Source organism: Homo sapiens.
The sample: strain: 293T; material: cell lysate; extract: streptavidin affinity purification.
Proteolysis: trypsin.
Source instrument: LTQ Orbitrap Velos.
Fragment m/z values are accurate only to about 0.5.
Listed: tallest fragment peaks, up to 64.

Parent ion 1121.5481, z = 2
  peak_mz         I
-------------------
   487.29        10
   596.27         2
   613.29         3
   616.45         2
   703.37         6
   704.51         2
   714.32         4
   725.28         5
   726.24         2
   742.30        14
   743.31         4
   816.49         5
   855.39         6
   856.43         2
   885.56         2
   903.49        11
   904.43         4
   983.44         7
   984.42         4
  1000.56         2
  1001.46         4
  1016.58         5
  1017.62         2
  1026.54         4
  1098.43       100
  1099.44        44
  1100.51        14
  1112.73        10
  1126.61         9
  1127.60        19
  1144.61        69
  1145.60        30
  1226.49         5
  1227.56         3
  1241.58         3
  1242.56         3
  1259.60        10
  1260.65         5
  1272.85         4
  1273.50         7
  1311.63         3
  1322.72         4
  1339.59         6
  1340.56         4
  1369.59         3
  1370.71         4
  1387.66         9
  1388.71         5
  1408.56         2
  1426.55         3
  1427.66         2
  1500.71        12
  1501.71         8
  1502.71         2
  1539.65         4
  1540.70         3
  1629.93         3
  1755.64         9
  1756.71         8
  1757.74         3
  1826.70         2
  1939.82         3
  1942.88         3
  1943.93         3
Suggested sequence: C(+39.99)RGQQEIQDQLSLSEALQR (70%)
Precursor neutral mass: 2241.082 Da
Interpreted peaks: y4 at 487.29, y5 at 616.45, y6 at 703.37, y7 at 816.49, y8 at 903.49, y9 at 1016.58, y10 at 1144.61, y11 at 1259.60, y12 at 1387.66, y13 at 1500.71, y14 at 1629.93, y17 at 1942.88, b5 at 613.29, b6 at 742.30, b7 at 855.39, b8 at 983.44, b9 at 1098.43, b10 at 1226.49, b11 at 1339.59, b12 at 1426.55, b13 at 1539.65, b15 at 1755.64, b16 at 1826.70, b17 at 1939.82, y8-H2O at 885.56, y10-H2O at 1126.61, y10-NH3 at 1127.60, y11-H2O at 1241.58, y11-NH3 at 1242.56, y12-NH3 at 1370.71, b5-NH3 at 596.27, b6-NH3 at 725.28, b12-H2O at 1408.56, a6 at 714.32, a11 at 1311.63, p-H2O++ at 1112.73, y6 isotope at 704.51, b6-NH3 isotope at 726.24, b6 isotope at 743.31, b7 isotope at 856.43, y8 isotope at 904.43, b8 isotope at 984.42, y9 isotope at 1017.62, b9 isotope at 1099.44, y10 isotope at 1145.60, b10 isotope at 1227.56, y11 isotope at 1260.65, b11 isotope at 1340.56, y12 isotope at 1388.71, b12 isotope at 1427.66, y13 isotope at 1501.71, b13 isotope at 1540.70, b15 isotope at 1756.71, y17 isotope at 1943.93